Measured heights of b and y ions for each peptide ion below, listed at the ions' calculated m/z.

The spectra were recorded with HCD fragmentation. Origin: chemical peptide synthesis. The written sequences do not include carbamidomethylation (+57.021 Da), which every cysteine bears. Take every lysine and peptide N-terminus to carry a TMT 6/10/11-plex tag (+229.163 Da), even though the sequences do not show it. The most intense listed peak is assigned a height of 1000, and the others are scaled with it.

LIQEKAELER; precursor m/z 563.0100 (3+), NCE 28
175.119 (1000) y1 | 304.162 (30) y2 | 343.254 (200) b1 | 417.246 (260) y3 | 456.338 (120) b2 | 487.795 (390) y6 2+ |
535.852 (250) b5 2+ | 546.288 (30) y4 | 552.317 (50) y7 2+ | 571.371 (230) b6 2+ | 584.397 (40) b3 | 616.346 (110) y8 2+ |
617.325 (40) y5 | 635.892 (890) b7 2+ | 672.888 (240) y9 2+ | 692.434 (290) b8 2+ | 713.440 (80) b4 | 756.956 (860) b9 2+

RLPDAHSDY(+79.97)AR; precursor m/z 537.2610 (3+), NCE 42
175.119 (320) y1 | 193.639 (170) b1 2+ | 246.156 (30) y2 | 250.181 (40) b2 2+ | 298.708 (40) b3 2+ | 356.221 (1000) b4 2+ |
386.271 (110) b1 | 391.740 (90) b5 2+ | 414.655 (140) y6 2+ | 450.174 (50) y7 2+ | 460.269 (140) b6 2+ | 489.186 (300) y3 |
499.355 (20) b2 | 503.785 (30) b7 2+ | 556.214 (30) y9 2+ | 561.299 (340) b8 2+ | 596.408 (30) b3 | 604.213 (150) y4 |
612.756 (10) y10 2+ | 682.814 (50) b9 2+ | 691.245 (610) y5 | 711.435 (230) b4 | 718.332 (20) b10 2+ | 782.472 (70) b5 |
828.304 (80) y6 | 899.341 (160) y7 | 1111.420 (30) y9

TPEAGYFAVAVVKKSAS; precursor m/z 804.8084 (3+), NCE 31
331.218 (1000) b1 | 489.821 (70) y5 2+ | 539.355 (110) y6 2+ | 557.313 (110) b3 | 588.889 (130) y7 2+ | 621.377 (130) y4 |
624.408 (140) y8 2+ | 628.350 (50) b4 | 673.942 (90) y9 2+ | 685.372 (70) b5 | 709.461 (90) y10 2+ | 782.995 (120) y11 2+ |
848.435 (160) b6 | 864.527 (20) y12 2+ | 893.037 (70) y13 2+ | 896.524 (130) b13 2+ | 928.556 (140) y14 2+ | 978.635 (120) y5 |
993.077 (20) y15 2+ | 995.504 (30) b7 | 1041.604 (840) y16 2+ | 1066.541 (100) b8 | 1077.703 (140) y6 | 1165.609 (30) b9 |
1176.772 (60) y7 | 1236.646 (50) b10 | 1247.809 (90) y8 | 1346.877 (30) y9 | 1417.914 (20) y10

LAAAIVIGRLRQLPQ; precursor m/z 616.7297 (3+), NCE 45
147.076 (240) y1 | 244.129 (680) y2 | 343.254 (180) b1 | 357.213 (20) y3 | 414.291 (200) b2 | 485.328 (500) b3 |
547.866 (30) b9 2+ | 556.366 (1000) b4 | 590.370 (10) y10 2+ | 604.408 (30) b10 2+ | 669.450 (500) b5 | 682.459 (90) b11 2+ |
717.949 (20) y13 2+ | 746.488 (20) b12 2+ | 753.467 (80) y14 2+ | 754.457 (70) y6 | 768.518 (180) b6 | 881.602 (20) b7 |
938.624 (20) b8 | 967.580 (30) y8 | 1080.664 (20) y9 | 1179.732 (20) y10 | 1292.816 (30) y11

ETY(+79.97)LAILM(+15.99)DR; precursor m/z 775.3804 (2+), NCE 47
175.119 (1000) y1 | 290.146 (190) y2 | 359.213 (370) b1 | 460.260 (260) b2 | 703.290 (310) b3 | 816.374 (370) b4 |
887.411 (420) b5 | 1000.495 (50) b6

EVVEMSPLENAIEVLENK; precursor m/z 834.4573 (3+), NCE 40
359.213 (170) b1 | 376.276 (910) y1 | 458.281 (310) b2 | 490.319 (580) y2 | 557.350 (580) b3 | 619.361 (500) y3 |
686.392 (790) b4 | 732.445 (480) y4 | 817.433 (640) b5 | 831.514 (230) y5 | 904.465 (1000) b6 | 960.556 (280) y6 |
1073.640 (130) y7 | 1114.602 (180) b8 | 1243.644 (140) b9

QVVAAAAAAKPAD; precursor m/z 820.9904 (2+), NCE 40
302.135 (80) y3 | 358.229 (1000) b1 | 457.297 (740) b2 | 556.366 (570) b3 | 627.403 (460) b4 | 659.393 (220) y4 |
670.427 (390) b10 2+ | 698.440 (400) b5 | 730.430 (100) y5 | 754.472 (30) b12 2+ | 769.477 (310) b6 | 801.467 (90) y6 |
840.514 (270) b7 | 872.504 (70) y7 | 911.551 (230) b8 | 943.541 (60) y8 | 982.588 (190) b9 | 1014.578 (60) y9 |
1085.615 (60) y10 | 1184.684 (60) y11 | 1283.752 (20) y12

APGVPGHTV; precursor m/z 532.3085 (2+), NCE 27
110.071 (160) imm. H | 219.134 (110) y2 | 301.207 (170) b1 | 356.193 (100) y3 | 413.214 (20) y4 | 423.245 (800) b7 2+ |
455.282 (30) b3 | 473.769 (670) b8 2+ | 510.267 (610) y5 | 554.350 (1000) b4 | 708.424 (260) b6 | 763.410 (60) y8 |
845.483 (80) b7

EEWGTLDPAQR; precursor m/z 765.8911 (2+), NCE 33
175.119 (80) y1 | 359.213 (70) b1 | 471.267 (1000) y4 | 488.255 (110) b2 | 674.335 (40) b3 | 731.356 (20) b4 |
832.404 (30) b5 | 857.448 (10) y8 | 945.488 (20) b6 | 1043.527 (20) y9 | 1060.515 (290) b7